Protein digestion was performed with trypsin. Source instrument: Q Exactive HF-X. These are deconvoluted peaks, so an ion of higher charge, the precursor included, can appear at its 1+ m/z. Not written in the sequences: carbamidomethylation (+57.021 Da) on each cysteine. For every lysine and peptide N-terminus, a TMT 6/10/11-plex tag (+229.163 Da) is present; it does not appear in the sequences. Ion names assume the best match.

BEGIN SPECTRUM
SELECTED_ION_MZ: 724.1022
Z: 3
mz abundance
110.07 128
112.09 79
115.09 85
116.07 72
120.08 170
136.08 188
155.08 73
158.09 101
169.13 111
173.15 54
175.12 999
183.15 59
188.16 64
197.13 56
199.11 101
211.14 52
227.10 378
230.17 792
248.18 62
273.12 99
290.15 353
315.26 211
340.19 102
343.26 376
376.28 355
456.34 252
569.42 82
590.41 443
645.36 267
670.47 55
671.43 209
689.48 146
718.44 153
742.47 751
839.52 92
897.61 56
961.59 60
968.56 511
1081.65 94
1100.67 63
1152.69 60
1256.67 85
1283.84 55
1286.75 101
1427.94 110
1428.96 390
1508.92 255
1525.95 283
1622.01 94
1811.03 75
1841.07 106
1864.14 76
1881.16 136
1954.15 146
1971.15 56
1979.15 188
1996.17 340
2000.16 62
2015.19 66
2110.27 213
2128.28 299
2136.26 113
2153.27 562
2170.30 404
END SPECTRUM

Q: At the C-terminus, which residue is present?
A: Arginine, written R.

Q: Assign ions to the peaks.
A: 175.12 is y1 | 230.17 is cleaved tag | 2170.30 is precursor | 343.26 is b1 | 290.15 is y2 | 1996.17 is b15 | 1525.95 is b11 | 645.36 is y5 | 1508.92 is b11-NH3 | 456.34 is b2 | 315.26 is a1 | 1979.15 is b15-NH3 | 120.08 is immonium F | 718.44 is precursor-NH3+++ | 1881.16 is b14 | 158.09 is y1-NH3 | 273.12 is y2-NH3 | 1622.01 is b12-NH3 | 1256.67 is y10-NH3 | 569.42 is b3 | 112.09 is immonium R-NH3 | 1864.14 is b14-NH3 | 1811.03 is y15-NH3 | 897.61 is b6 | 670.47 is b4

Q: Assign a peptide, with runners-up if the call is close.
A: IILTARPFRLDLLEDR
Est. probability: 99%